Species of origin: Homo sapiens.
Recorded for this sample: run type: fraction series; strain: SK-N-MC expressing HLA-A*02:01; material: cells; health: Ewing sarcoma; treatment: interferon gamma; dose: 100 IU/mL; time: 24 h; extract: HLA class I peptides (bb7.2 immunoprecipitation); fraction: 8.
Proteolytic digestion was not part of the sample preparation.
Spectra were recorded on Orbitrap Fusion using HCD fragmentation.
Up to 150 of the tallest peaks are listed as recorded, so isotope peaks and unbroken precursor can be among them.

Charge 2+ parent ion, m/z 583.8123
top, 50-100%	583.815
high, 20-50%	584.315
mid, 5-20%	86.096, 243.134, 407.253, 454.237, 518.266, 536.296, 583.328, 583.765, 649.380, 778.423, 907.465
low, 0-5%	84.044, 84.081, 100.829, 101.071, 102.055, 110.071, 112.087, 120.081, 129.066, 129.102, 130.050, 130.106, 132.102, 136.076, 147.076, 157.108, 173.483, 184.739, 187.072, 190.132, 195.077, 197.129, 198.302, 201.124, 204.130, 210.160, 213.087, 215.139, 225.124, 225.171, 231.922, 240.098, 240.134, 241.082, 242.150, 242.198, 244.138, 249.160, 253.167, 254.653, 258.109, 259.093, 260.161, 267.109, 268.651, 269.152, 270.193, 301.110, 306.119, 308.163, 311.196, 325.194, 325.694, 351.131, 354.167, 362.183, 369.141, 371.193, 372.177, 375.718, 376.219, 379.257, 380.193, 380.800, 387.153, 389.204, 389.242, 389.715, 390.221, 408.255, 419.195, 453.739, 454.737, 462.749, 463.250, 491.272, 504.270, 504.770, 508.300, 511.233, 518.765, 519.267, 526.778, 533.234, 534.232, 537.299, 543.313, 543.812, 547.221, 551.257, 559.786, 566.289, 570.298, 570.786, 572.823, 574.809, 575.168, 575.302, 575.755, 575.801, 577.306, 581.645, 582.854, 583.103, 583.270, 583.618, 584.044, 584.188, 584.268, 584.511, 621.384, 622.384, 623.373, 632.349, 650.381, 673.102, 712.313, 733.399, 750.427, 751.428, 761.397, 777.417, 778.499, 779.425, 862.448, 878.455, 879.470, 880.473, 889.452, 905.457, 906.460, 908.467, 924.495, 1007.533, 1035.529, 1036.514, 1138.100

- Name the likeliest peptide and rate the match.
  {"RLHELEEQL": 0.99}

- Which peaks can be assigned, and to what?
  84.044 → Imm-E-H2O
86.096 → Imm-L/I
101.071 → Imm-Q
102.055 → Imm-E
110.071 → Imm-H
112.087 → Imm-R-NH3
132.102 → y1
240.098 → int EQ-H2O
241.082 → int EE-H2O
242.150 → y2-H2O
242.198 → a2
243.134 → y2-NH3
244.138 → y2-NH3 iso1
253.167 → b2-NH3
258.109 → int EQ
259.093 → int EE
260.161 → y2
267.109 → int HE
268.651 → b4^2
269.152 → b4^2 iso1
270.193 → b2
325.194 → b5^2
325.694 → b5^2 iso1
362.183 → int LHE-H2O
369.141 → int EEQ-H2O
371.193 → y3-H2O
372.177 → y3-NH3
379.257 → a3
380.193 → int LHE
387.153 → int EEQ
389.204 → y3
389.242 → b3-H2O
389.715 → b6^2
390.221 → b6^2 iso1
407.253 → b3
408.255 → b3 iso1
454.237 → b7^2
454.737 → b7^2 iso1
508.300 → a4
518.266 → b8^2
518.765 → b8^2 iso1
519.267 → b8^2 iso2
536.296 → b4
537.299 → b4 iso1
574.809 → prec-H2O^2
575.302 → prec-NH3^2
575.801 → prec-NH3^2 iso1
583.815 → prec^2
621.384 → a5
622.384 → a5 iso1
632.349 → b5-NH3
649.380 → b5
650.381 → b5 iso1
750.427 → a6
751.428 → a6 iso1
761.397 → b6-NH3
778.423 → b6
779.425 → b6 iso1
879.470 → a7
880.473 → a7 iso1
889.452 → b7-H2O
907.465 → b7
908.467 → b7 iso1
1007.533 → a8
1035.529 → b8

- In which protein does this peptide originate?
  Coiled-coil domain-containing protein 120 (CCDC120, Q96HB5), residues 156 to 164.